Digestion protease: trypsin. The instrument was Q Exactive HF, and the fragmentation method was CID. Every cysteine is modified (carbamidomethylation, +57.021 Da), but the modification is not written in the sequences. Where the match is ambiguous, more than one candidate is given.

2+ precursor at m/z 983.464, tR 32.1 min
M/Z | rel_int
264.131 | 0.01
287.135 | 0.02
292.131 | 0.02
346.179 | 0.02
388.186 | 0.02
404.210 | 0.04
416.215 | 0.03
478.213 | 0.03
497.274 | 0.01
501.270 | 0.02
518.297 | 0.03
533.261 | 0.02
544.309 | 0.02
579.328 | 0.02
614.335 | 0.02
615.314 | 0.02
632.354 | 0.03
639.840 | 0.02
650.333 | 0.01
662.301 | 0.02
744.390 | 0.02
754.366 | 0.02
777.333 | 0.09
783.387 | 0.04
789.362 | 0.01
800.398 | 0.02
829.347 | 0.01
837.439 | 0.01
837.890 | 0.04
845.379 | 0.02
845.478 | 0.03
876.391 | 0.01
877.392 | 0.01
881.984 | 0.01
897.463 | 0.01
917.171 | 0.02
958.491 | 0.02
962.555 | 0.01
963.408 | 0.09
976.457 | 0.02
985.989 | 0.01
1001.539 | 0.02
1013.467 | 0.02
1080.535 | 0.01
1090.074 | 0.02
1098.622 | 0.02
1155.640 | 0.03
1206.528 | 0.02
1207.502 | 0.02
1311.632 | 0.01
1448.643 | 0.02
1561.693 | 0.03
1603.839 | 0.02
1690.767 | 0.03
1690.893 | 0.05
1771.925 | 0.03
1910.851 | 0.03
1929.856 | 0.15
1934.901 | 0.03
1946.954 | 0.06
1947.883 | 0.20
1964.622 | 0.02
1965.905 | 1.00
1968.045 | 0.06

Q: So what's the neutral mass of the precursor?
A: First m/z − 1.00728, then × 2: 1964.913 Da.

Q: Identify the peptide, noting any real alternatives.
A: QYLLNQGWWDEEQEK [near certain]

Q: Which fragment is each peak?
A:
264.131 a(2)
292.131 b(2)
388.186 b(3)-NH3
404.210 y(3)
501.270 b(4)-NH3
518.297 b(4)
533.261 y(4)
614.335 b(5)-H2O
615.314 b(5)-NH3
662.301 y(5)
777.333 y(6)
800.398 b(7)-NH3
837.890 y(13)++
963.408 y(7)
1206.528 y(9)
1561.693 y(12)
1690.767 b(13)
1965.905 precursor